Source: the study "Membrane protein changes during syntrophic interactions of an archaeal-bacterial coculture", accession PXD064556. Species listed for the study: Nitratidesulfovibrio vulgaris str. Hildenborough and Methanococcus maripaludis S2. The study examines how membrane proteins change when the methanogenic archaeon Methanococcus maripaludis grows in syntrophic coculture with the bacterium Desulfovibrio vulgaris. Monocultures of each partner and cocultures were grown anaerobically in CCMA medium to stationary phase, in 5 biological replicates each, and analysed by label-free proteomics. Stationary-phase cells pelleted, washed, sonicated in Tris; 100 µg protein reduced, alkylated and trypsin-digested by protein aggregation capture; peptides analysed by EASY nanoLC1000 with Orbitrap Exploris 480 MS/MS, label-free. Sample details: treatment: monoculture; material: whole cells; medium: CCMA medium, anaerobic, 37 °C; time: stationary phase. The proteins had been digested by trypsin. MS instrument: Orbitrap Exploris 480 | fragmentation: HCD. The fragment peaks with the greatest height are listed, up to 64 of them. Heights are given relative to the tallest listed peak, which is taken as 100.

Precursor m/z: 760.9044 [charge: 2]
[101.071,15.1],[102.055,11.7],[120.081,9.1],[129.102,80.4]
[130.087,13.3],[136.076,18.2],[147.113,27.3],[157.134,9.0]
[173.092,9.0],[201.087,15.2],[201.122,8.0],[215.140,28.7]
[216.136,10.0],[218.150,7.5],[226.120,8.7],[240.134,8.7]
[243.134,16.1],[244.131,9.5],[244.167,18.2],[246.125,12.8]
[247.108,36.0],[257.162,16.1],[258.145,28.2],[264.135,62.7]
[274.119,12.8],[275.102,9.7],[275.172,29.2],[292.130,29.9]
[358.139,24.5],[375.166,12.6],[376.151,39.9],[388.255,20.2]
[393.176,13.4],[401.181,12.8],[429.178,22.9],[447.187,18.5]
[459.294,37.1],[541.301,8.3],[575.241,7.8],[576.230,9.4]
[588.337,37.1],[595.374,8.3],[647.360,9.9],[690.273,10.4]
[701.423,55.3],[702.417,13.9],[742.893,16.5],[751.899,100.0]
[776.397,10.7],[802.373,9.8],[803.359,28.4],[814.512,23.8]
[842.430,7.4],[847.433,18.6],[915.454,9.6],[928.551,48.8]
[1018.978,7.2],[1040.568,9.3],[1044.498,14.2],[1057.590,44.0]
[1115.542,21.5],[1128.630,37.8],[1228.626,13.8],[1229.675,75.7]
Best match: QYTAENLLEAIQK [low, 50%]; QYTAENLLEALQK [low, 50%]
The I/L forms fit the peaks equally well.
Peak annotations under the best match: 101.071 is a1, 102.055 is Imm-E, 129.102 is y1-H2O, 130.087 is y1-NH3, 136.076 is Imm-Y, 147.113 is y1, 173.092 is internal TA, 201.087 is internal AE, 215.140 is internal LE-CO, 243.134 is internal LE, 257.162 is y2-H2O, 258.145 is y2-NH3, 264.135 is a2, 274.119 is b2-H2O, 275.102 is b2-NH3, 275.172 is y2, 292.130 is b2, 375.166 is b3-H2O, 376.151 is b3-NH3, 388.255 is y3, 393.176 is b3, 447.187 is b4-NH3, 459.294 is y4, 576.230 is b5-NH3, 588.337 is y5, 690.273 is b6-NH3, 701.423 is y6, 751.899 is prec-H2O^2, 802.373 is b7-H2O, 803.359 is b7-NH3, 814.512 is y7, 915.454 is b8-H2O, 928.551 is y8, 1040.568 is y9-NH3, 1044.498 is b9-H2O, 1057.590 is y9, 1115.542 is b10-H2O, 1128.630 is y10, 1228.626 is b11-H2O, 1229.675 is y11